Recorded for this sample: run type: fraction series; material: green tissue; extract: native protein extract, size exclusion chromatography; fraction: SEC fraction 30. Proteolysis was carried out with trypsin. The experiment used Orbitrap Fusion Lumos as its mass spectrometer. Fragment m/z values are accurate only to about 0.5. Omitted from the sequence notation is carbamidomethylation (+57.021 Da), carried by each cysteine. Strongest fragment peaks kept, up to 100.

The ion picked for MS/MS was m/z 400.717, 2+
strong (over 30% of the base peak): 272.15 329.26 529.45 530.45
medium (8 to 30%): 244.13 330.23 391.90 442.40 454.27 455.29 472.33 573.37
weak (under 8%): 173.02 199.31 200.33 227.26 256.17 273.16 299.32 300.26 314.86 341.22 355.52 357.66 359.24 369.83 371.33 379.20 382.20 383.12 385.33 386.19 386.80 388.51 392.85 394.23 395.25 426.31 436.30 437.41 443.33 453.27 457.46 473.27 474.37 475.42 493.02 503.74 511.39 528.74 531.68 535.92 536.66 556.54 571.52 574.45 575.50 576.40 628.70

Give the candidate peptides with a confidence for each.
{"DGVSIGPR": 0.99}

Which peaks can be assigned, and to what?
a3 244.13, b3 or y2 272.15, y6++ 314.86, y3 329.26, b4-H2O 341.22, b4 359.24, precursor-H2O++ 391.90, y4 442.40, y4 13C 443.33, b5-H2O 454.27, b5-H2O 13C 455.29, b5 472.33, b5 13C 473.27, y5 529.45, y5 13C 530.45

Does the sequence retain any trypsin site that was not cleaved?
Count: 0.

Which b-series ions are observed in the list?
b4 and b5.

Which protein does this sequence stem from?
Glycoside hydrolase family 1 protein (SELMODRAFT_185578, D8T5C8), residues 362 to 369; it is shared, with other genes numbering 1.